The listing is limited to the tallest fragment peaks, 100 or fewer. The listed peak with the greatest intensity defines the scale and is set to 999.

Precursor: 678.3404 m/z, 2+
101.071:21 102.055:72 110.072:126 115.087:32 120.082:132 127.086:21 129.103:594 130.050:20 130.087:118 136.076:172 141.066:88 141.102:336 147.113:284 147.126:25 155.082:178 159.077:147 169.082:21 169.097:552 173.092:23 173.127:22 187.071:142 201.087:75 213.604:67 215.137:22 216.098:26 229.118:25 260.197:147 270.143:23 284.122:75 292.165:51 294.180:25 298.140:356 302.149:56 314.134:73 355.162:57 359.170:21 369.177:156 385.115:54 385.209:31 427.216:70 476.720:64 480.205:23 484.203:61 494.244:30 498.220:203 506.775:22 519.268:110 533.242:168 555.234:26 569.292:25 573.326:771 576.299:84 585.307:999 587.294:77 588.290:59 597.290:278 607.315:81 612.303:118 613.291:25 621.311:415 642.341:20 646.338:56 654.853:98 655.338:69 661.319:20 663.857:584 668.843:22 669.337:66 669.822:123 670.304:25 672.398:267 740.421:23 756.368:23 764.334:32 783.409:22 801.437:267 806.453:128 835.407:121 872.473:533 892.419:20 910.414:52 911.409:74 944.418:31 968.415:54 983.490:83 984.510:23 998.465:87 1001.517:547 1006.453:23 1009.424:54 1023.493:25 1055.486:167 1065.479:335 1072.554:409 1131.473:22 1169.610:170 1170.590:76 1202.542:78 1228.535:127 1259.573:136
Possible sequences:
1) GEPAEAEVPSEIK | 99%
Theoretical neutral mass: 1354.6616 Da; Mass error: +3.4 ppm; Matched intensity: 61%; Bonds covered: 9 of 12; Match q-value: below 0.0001; From protein: FK506-binding protein 15 (Fkbp15, Q6P9Q6); Order not shown by the fragments: G1-E2, P9-E11
Labelled peaks: 585.307 -> y11^2+; 573.326 -> y5; 129.103 -> y1-H2O; 169.097 -> internal-PA; 1001.517 -> y9; 872.473 -> y8; 1072.554 -> y10; 298.140 -> internal-EPA; 141.102 -> internal-PA-CO; 147.113 -> y1; 597.290 -> internal-PAEAEV; 672.398 -> y6; 801.437 -> y7; 498.220 -> internal-PAEAE; 1169.610 -> y11; 369.177 -> internal-PAEA; 260.197 -> y2; 159.077 -> a2; 187.071 -> b2; 669.822 -> prec-NH3^2+; 130.087 -> y1-NH3; 576.299 -> y11-H2O^2+; 284.122 -> b3; 201.087 -> internal-AE; 314.134 -> internal-PSE; 102.055 -> imm. E; 427.216 -> internal-PSEI; 669.337 -> prec-H2O^2+; 484.203 -> b5; 355.162 -> b4; 229.118 -> internal-EV; 173.092 -> internal-AE-CO

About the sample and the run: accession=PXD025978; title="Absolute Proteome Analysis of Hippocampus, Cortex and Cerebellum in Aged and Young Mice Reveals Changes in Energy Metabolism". The sample was obtained from Mus musculus. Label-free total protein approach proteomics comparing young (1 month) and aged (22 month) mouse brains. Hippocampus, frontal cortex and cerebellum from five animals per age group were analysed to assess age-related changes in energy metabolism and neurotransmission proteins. Conditions of this sample: strain: C57BL/10J; extract: SDS lysate, MED FASP LysC and trypsin digest. The peptides result from digestion with trypsin. Instrument: Q Exactive HF (fragmentation by HCD).